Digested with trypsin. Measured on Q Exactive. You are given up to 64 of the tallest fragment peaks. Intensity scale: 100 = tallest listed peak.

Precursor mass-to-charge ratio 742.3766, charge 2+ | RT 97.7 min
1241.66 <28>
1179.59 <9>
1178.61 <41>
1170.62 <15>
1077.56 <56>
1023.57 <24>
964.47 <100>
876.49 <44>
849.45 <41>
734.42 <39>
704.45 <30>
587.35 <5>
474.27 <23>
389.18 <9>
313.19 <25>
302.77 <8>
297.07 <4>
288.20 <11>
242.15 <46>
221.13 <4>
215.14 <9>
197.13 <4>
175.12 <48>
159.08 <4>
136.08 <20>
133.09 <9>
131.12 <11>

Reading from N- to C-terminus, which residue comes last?
It is arginine (R).

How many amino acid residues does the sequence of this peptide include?
13 residues.

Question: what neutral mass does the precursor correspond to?
In daltons, 1482.739, from (m/z − 1.00728) × 2.

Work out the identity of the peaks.
175.12 [y1 +R]; 288.20 [y2 +L]; 474.27 [y4 +GQ(+0.98)]; 587.35 [y5 +L]; 734.42 [y6 +F]; 849.45 [y7 +D]; 964.47 [y8 +D]; 1077.56 [y9 +L]; 1178.61 [y10 +T]; 159.08 [b2 +GT]; 389.18 [b4-H2O]; 197.13 [TL-H2O internal]; 215.14 [TL internal]

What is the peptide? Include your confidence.
* GTFTLDDFLGQ(+0.98)LR	good, 95%

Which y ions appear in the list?
y1, y2, y4, y5, y6, y7, y8, y9 and y10.

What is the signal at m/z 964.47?
The peak at m/z 964.47 is the ion y8, which here means the last 8 residues (DDFLGQLR), charge 1+.

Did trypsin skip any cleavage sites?
No missed cleavages.